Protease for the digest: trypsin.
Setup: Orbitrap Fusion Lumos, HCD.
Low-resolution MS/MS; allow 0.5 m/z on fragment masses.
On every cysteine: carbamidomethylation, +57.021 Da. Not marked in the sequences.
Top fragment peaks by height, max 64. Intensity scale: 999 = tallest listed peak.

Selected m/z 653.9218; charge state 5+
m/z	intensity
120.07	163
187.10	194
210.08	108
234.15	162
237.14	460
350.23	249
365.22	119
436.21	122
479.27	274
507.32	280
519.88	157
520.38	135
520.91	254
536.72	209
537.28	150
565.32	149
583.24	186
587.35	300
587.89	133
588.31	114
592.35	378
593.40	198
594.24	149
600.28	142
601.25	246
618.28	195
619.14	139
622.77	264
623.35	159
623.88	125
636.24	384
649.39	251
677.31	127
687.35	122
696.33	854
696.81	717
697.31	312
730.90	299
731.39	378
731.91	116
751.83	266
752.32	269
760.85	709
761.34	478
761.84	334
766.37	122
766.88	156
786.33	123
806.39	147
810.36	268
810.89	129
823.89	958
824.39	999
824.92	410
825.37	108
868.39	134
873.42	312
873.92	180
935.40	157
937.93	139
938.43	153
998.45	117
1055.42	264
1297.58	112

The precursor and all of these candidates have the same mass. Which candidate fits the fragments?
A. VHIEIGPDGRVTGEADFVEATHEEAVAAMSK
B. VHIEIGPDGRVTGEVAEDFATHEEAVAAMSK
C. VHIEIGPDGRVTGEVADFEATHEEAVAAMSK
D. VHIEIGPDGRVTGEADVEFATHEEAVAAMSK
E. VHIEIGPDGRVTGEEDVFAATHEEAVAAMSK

VHIEIGPDGRVTGEADVEFATHEEAVAAMSK, option D. Tally of matched b and y ions: 24 for A, 22 for B, 22 for C, 26 for D and 20 for E.

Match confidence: 99%
Peak assignments:
- 120.07: imm(F)
- 234.15: y2
- 237.14: b2
- 350.23: b3
- 365.22: y3
- 436.21: y4
- 479.27: b4
- 507.32: y5
- 536.72: y10++
- 587.35: b11++ or y11++
- 592.35: b5
- 593.40: b5 13C
- 622.77: y12++
- 649.39: b6
- 677.31: y7
- 696.33: y13++
- 730.90: b14++
- 760.85: y14++
- 766.88: b15++
- 806.39: y8
- 810.36: y15++
- 824.39: b16++
- 868.39: y16++
- 873.92: b17++
- 935.40: y9
- 937.93: b18++